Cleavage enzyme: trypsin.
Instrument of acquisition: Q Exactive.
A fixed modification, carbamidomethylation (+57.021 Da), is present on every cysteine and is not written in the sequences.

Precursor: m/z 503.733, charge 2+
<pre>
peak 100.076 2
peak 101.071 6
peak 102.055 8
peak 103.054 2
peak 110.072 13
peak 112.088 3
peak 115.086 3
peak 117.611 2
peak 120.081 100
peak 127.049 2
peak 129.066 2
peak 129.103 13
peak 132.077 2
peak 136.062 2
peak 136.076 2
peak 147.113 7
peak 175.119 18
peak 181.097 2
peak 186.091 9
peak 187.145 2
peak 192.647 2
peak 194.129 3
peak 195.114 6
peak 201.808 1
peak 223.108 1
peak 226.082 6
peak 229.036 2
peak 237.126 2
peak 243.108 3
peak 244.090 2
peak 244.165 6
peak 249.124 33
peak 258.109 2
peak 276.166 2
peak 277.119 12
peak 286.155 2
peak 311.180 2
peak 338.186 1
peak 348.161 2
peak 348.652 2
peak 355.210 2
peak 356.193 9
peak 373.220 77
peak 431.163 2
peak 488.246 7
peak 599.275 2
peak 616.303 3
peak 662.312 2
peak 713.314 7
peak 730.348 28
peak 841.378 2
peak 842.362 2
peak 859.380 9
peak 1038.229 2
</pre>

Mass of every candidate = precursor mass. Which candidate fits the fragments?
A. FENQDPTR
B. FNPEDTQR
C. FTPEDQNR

Chosen: A (FENQDPTR).

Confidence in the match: firm
Annotated peaks:
120.08 → immonium F
373.22 → y3
249.12 → a2
730.35 → y6
175.12 → y1
277.12 → b2
859.38 → y7
356.19 → y3-NH3
102.06 → immonium E
713.31 → y6-NH3
488.25 → y4
101.07 → immonium Q
616.30 → y5
243.11 → int NQ
112.09 → immonium R-NH3
842.36 → y7-NH3
276.17 → y2
841.38 → y7-H2O
599.28 → y5-NH3
355.21 → y3-H2O